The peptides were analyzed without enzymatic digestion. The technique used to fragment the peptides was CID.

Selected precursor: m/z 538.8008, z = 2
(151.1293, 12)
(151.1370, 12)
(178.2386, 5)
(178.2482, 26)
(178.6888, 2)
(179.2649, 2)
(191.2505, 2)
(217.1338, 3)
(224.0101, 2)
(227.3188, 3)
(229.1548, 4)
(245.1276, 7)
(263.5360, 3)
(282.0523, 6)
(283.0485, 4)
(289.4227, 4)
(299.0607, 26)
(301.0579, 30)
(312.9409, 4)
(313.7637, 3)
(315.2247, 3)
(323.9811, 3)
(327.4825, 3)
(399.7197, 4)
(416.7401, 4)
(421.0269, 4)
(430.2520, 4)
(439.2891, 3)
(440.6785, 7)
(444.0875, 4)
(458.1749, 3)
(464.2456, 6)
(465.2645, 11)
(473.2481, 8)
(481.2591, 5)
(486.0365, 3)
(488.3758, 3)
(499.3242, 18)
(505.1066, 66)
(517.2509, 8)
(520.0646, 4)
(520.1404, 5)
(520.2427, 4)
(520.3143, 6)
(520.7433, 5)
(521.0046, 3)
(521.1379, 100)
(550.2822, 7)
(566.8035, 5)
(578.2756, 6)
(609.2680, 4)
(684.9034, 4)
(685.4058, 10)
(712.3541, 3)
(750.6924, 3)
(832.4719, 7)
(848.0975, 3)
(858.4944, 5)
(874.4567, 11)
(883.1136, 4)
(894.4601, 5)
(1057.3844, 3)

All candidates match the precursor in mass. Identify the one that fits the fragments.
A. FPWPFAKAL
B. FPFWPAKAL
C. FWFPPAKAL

FPFWPAKAL, listed as B. For the b and y ions, the match counts are 6 for A, 9 for B and 5 for C.

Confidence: secure
What each peak is:
ion	m/z
a2	217.13
b2	245.13
y7++	416.74
b8-H2O++	464.25
y8++	465.26
b8++	473.25
y5	499.32
a4	550.28
b4	578.28
y6	685.41
y7	832.47
b7	874.46